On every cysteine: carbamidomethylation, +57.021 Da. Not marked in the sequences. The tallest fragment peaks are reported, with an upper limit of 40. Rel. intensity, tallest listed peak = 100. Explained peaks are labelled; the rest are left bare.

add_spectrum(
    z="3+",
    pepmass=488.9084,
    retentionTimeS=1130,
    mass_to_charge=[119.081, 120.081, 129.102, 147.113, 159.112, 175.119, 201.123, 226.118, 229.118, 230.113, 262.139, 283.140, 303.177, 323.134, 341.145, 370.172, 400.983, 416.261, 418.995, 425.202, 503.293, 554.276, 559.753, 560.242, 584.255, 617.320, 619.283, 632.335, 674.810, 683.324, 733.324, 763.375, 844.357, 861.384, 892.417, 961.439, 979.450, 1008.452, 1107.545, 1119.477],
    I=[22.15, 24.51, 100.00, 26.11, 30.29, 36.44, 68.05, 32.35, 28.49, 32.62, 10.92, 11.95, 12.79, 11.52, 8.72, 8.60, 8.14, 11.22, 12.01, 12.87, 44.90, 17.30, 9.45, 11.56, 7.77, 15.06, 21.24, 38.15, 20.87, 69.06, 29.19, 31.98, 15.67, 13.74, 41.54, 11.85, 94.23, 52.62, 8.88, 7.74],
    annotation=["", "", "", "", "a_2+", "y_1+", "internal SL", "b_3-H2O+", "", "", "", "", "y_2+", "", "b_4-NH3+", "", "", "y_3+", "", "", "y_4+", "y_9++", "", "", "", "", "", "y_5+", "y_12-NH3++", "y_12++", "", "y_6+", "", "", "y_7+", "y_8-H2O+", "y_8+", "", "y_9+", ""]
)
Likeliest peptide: VSGNKSEMESLQR
Estimated confidence: 0.99
Modified residues: none
Chemical formula: C58H101N19O23S
Monoisotopic mass: 1463.7038 Da
Error: -0.3 ppm
Explained intensity: 54%
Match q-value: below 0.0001
From protein: Rho GTPase-activating protein 35 (ARHGAP35, Q9NRY4)
Protein positions: 1285-1297
Protein's organism: Homo sapiens

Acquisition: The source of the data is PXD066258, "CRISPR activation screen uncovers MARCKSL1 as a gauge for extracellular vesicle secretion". Biological source: Homo sapiens. Enzyme used for proteolysis: trypsin. The technique used to fragment the peptides was HCD.